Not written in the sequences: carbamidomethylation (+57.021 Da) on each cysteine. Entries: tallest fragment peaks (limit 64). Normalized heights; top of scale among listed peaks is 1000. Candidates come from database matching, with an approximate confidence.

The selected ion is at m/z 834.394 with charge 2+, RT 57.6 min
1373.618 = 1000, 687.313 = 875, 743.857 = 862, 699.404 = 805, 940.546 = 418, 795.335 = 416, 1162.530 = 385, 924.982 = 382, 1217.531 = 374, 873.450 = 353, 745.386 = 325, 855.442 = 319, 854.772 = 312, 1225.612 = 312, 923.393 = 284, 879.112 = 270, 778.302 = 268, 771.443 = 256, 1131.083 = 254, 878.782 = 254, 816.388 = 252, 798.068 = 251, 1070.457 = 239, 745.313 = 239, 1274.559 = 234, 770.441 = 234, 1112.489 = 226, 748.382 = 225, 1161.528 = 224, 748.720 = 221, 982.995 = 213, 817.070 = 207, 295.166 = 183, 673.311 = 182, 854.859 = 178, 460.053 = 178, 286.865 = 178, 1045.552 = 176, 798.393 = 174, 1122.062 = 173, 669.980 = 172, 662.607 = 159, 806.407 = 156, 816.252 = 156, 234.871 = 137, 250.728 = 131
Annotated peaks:
- y2 +LY, 295.166
- y6, 745.386
- y7 +Q, 873.450
- b7, 795.335
- b8 +Q, 923.393
- b9 +F, 1070.457
- b10 +F, 1217.531
- b11 +G, 1274.559
- b12 +V, 1373.618
- b7-NH3, 778.302
Candidate sequences: {"AM[+15.9949]LNEGYQFFGVLY": 0.90}
Molecular formula: C79H110N16O22S | Monoisotopic mass: 1666.7701 Da | Bond coverage: 6 of 13 | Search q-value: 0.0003 | Protein: Phosphoribosylamine--glycine ligase (purD, P65895) | Residues: 254-267 | Organism: Staphylococcus aureus | Termini: one end was not made by the enzyme | Order not fixed by the main ion series: A1-Y7, L13-Y14

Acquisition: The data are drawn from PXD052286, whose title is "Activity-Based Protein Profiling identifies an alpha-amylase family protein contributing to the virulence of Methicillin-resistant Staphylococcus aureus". Source species: Staphylococcus aureus. Sample details: strain: USA300 JE2; material: cells; medium: tryptic soy agar with 100 mM MgCl2; time: 24 h growth; extract: streptavidin enrichment of probe-labelled proteins. The digestion used trypsin. MS instrument: LTQ Orbitrap | fragmentation: CID.